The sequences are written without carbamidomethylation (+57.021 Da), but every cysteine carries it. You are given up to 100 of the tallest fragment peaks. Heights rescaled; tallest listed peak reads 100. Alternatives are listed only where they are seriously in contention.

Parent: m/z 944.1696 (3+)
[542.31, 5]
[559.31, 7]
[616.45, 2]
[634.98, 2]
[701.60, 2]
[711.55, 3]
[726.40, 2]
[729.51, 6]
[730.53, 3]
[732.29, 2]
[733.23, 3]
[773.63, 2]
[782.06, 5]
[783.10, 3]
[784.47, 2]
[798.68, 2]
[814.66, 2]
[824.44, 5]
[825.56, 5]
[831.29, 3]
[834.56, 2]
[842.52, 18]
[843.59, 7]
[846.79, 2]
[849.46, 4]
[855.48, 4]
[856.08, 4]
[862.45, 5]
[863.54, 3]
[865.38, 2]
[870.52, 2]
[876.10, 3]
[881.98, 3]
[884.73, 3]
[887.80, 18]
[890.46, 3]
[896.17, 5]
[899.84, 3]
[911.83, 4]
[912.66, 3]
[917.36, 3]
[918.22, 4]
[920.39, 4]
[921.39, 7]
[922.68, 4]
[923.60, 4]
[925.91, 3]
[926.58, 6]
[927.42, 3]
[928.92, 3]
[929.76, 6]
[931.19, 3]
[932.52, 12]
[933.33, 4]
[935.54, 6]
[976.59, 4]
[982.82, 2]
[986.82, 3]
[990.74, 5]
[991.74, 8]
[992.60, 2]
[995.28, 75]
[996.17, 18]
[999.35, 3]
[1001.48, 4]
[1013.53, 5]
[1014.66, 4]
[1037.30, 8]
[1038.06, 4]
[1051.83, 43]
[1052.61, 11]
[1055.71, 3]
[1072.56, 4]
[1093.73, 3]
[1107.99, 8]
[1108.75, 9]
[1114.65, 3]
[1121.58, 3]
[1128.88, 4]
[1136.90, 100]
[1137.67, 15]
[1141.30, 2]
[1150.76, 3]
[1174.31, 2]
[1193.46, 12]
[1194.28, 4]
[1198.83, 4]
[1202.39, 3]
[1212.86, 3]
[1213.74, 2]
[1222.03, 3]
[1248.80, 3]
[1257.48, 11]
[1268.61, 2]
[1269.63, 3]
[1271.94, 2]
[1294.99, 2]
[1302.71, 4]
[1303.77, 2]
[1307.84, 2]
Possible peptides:
  GIM[Oxidation]QLGLLNPEQVASLHPNGPLTTWK, 90%
Chemical formula: C127H204N34O37S
Share of listed intensity explained: 47%
Cleavages seen: 7 of 25
Observed mass: 2829.487 Da
Labelled peaks: b5 at 559.31, b7 at 729.51, b7 isotope at 730.53, b8 at 842.52, b8 isotope at 843.59, y24^3 at 887.80, y18^2 at 995.28, y9 at 1013.53, y9 isotope at 1014.66, y19^2 at 1051.83, y21^2 at 1136.90, y22^2 at 1193.46, y23^2 at 1257.48

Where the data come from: The sample analysed here came from Magallana gigas. Sample conditions: material: gill mitochondria; extract: phosphoprotein-enriched mitochondrial proteins. The enzyme used for digestion was trypsin. Expect fragment mass errors of up to 0.5 m/z.